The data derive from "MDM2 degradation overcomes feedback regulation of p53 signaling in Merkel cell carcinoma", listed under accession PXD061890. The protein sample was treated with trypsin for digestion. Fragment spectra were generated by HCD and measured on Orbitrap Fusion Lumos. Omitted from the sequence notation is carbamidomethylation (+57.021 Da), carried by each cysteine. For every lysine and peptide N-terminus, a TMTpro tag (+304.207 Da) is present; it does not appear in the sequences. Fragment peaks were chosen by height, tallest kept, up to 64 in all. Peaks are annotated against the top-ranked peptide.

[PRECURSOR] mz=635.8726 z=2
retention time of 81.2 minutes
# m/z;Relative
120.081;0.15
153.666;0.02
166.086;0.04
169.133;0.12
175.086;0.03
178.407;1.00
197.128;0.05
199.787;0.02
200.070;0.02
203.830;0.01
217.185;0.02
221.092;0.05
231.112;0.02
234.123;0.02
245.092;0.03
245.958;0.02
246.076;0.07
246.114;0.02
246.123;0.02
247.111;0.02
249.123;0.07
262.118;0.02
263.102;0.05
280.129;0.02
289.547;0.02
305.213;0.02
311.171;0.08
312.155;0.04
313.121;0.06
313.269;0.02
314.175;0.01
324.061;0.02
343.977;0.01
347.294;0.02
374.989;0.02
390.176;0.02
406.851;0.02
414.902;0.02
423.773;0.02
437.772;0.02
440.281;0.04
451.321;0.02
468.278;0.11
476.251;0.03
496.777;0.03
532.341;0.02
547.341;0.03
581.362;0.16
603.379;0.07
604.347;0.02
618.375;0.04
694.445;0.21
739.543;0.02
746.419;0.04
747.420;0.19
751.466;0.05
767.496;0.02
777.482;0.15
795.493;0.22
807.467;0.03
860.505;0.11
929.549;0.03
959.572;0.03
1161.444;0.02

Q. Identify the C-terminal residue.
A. Phenylalanine, i.e. F.

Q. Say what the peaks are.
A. y1 at 166.086; y2 at 280.129; y4 at 476.251; b1 at 468.278; b2 at 581.362; b3 at 694.445; b4 at 795.493; y2-H2O at 262.118; y2-NH3 at 263.102; b4-H2O at 777.482; a1 at 440.281; a4 at 767.496; internal-PVN at 311.171; immonium F at 120.081; whole tag at 305.213

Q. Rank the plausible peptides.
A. {"YLLTPVNF": 0.99}

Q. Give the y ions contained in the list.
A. y1, y2 and y4.